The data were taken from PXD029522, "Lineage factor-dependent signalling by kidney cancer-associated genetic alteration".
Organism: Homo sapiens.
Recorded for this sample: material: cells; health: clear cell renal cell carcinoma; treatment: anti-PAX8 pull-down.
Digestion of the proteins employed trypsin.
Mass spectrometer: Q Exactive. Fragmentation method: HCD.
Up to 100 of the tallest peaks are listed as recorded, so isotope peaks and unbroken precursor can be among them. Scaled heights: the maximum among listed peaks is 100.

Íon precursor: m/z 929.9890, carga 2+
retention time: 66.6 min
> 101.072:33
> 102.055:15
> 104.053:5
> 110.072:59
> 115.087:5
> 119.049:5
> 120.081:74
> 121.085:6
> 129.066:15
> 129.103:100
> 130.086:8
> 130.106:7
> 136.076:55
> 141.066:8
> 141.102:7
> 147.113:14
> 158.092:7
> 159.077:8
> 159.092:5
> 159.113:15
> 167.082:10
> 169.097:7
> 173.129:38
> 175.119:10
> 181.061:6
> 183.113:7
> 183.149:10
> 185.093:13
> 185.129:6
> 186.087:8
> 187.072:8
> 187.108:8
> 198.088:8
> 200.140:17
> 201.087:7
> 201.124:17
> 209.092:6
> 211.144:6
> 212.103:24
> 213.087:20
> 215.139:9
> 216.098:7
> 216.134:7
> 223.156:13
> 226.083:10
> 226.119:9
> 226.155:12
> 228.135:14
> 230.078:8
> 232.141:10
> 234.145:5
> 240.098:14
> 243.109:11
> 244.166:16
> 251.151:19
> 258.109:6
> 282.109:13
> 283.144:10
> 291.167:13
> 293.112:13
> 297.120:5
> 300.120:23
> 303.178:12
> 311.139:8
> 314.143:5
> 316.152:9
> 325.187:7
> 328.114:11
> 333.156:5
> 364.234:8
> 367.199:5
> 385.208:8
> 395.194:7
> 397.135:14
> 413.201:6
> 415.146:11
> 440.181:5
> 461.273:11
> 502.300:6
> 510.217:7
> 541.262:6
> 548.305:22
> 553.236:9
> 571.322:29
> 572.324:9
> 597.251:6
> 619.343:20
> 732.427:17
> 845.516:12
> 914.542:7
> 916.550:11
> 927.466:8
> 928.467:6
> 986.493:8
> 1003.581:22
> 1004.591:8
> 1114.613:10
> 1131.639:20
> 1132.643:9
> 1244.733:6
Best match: SIDPDSIQSALLASGLGSK
Probability: 99%
Also possible: none found
Chemical formula: C79H135N21O30; Monoisotopic mass: 1857.9684 Da; Mass error: -2.6 ppm; Organism: Homo sapiens
Peak assignments:
101.07: Imm-Q
129.10: y1-18
130.09: y1-17
130.11: y1-18 isotope
147.11: y1
173.13: a2
183.11: b2-18
198.09: ASG-18 internal
201.12: b2
216.10: ASG internal
216.13: y2-18
228.14: GLG internal
234.15: y2
282.11: PDS-18 internal
291.17: y3
300.12: PDS internal
316.15: b3
328.11: DPD internal
385.21: a4
395.19: b4-18
413.20: b4
415.15: DPDS internal
461.27: y5
510.22: b5-18
541.26: PDSIQ internal
548.31: y6
597.25: b6-18
619.34: y7
732.43: y8
845.52: y9
916.55: y10
1003.58: y11
1004.59: y11 isotope
1114.61: y12-17
1131.64: y12
1132.64: y12 isotope
1244.73: y13